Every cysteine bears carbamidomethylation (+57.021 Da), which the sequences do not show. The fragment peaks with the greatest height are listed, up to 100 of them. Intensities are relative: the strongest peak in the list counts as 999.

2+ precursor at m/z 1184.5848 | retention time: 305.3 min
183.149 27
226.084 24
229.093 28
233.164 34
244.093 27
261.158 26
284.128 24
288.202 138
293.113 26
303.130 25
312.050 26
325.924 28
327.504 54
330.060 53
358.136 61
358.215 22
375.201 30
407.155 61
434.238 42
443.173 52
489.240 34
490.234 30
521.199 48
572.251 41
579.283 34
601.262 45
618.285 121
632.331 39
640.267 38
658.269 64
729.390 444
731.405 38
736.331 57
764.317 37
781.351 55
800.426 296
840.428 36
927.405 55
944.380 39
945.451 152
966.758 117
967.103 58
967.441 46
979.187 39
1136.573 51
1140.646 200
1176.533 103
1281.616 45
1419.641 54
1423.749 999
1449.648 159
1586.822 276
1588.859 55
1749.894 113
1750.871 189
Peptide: FINNEYYPADLQVAPTQDLR as its M+1 isotope, 90%
Chemical formula: C107H159N27O34; Calculated mass: 2366.1543 Da; Explained intensity: 63%; Source protein: Small subunit processome component 20 homolog (UTP20, O75691); Precursor neutral mass: 2367.155 Da (M+1 peak); Stretches of unproven order: F1-I2, P8-D10, L11-V13, T16-D18, L19-R20
Fragment annotation:
mz,ion
288.202,y2
632.331,y5
729.390,y6
800.426,y7
1140.646,y10
1423.749,y13
1586.822,y14
1749.894,y15
261.158,b2
375.201,b3
489.240,b4
618.285,b5
781.351,b6
601.262,b5-NH3
764.317,b6-NH3
233.164,a2
229.093,internal NN
244.093,internal NE
293.113,internal EY
358.136,internal NNE
407.155,internal NEY
521.199,internal NNEY

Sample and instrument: The sample was taken from Homo sapiens. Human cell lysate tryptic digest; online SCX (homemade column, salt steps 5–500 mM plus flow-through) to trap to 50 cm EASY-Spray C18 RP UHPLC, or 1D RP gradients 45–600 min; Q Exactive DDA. Enzyme used for proteolysis: trypsin. Fragmented using HCD.